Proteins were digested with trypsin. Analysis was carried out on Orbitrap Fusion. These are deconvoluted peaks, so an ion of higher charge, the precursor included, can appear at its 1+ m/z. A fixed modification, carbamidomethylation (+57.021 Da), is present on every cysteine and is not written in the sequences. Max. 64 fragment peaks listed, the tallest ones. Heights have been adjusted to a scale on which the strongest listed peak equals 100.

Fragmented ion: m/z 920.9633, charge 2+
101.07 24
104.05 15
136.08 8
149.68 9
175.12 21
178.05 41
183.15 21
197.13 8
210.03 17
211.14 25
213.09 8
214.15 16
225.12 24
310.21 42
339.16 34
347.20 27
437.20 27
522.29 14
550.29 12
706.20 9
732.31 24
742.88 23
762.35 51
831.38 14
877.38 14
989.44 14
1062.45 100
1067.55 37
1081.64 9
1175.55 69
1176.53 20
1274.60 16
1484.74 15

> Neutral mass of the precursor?
Mass (neutral) 1839.912 Da, computed as (m/z − 1.00728) × 2.

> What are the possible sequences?
QLDPLVIGQDHYDTAR - 0.99

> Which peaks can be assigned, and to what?
1062.45 y9, 1175.55 y10, 762.35 y6, 310.21 internal PLV, 339.16 b3-H2O, 347.20 y3, 437.20 b4-NH3, 211.14 internal PL, 225.12 b2-NH3, 101.07 a1, 742.88 y13++, 183.15 internal PL-CO, 175.12 y1, 1274.60 y11, 214.15 a2, 1484.74 y13, 877.38 y7, 550.29 b5-NH3, 136.08 imm Y, 213.09 internal DP

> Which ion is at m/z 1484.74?
The identity of the m/z 1484.74 peak is y13: the last 13 residues (PLVIGQDHYDTAR), charge 1+.